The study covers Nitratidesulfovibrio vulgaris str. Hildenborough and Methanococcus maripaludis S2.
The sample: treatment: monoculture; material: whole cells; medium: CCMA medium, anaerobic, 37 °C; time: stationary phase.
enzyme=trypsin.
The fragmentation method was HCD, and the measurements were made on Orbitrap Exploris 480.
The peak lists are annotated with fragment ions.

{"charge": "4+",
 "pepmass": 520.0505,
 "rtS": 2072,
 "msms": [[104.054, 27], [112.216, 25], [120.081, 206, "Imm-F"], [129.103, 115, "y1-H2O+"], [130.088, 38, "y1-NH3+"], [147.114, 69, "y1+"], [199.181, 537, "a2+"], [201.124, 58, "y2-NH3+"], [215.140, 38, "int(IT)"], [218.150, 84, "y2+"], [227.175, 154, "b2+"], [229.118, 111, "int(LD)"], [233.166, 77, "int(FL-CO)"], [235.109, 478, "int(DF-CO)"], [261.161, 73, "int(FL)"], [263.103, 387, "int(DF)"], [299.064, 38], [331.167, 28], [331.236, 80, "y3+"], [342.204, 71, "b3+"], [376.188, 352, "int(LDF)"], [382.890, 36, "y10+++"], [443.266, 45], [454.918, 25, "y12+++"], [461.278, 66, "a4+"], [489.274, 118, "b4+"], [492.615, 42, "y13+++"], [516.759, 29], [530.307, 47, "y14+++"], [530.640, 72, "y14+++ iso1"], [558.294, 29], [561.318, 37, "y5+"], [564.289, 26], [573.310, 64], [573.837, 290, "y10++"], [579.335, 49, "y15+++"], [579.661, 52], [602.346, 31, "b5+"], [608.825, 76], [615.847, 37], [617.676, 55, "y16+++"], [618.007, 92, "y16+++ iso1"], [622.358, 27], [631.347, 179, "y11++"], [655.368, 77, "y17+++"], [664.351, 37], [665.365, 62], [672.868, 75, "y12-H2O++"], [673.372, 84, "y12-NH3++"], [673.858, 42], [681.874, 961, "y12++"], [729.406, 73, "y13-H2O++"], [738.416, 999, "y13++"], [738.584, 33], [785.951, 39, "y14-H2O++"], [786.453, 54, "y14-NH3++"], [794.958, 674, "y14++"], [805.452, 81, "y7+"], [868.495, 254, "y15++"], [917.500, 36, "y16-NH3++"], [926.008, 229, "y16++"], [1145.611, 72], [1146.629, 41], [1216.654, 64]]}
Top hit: ILDFLITDGRKPFTEIAK - 99%
Modified residues: none
Chemical formula: C97H157N23O27
Precursor mass error: +5.3 ppm
Share of listed intensity explained: 90%
Cleavages seen: 13 of 17
Source protein: Lrp-Like Transcriptional regulatory proteins, AsnC family (MMP1137, Q6LY54)
Residues whose order the peaks leave open: G9-K11, P12-F13, T14-E15